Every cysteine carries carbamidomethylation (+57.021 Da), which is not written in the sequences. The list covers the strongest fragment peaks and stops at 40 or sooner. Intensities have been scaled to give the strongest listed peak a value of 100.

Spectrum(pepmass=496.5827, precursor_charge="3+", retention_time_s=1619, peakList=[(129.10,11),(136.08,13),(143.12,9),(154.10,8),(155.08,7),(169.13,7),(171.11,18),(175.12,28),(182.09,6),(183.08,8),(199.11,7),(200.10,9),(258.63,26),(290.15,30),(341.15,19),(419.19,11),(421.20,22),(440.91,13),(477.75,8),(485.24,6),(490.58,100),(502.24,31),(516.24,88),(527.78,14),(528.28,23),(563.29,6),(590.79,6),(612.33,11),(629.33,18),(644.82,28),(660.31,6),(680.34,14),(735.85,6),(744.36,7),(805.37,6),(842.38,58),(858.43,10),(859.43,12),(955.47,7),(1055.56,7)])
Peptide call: QAYRPQDLPEDR
ID confidence: 0.99
PTMs: none | Calculated mass: 1486.7165 Da | Precursor error: +6.6 ppm | Protein: Stabilizer of axonemal microtubules 5 (SAXO5, Q8NA69) | Location: 250-261 | Taxon: Homo sapiens | Neutral mass: 1486.726 Da | Residues the ladder does not order: P5-Q6
Peak identities: immonium Y at 136.08, y1 at 175.12, b2-H2O at 182.09, b2-NH3 at 183.08, b2 at 200.10, y4 2+ at 258.63, y2 at 290.15, internal PQD at 341.15, y3 at 419.19, b7-H2O 2+ at 421.20, b8-H2O 2+ at 477.75, y8 2+ at 485.24, p-H2O 3+ at 490.58, b4-NH3 at 502.24, y4 at 516.24, y9 2+ at 563.29, b10-H2O 2+ at 590.79, y5 at 629.33, y10 2+ at 644.82, y11 2+ at 680.34, y6 at 744.36, b7-NH3 at 842.38, b8-NH3 at 955.47

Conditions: Sample organism: Homo sapiens. enzyme=trypsin. Dissociation method: HCD.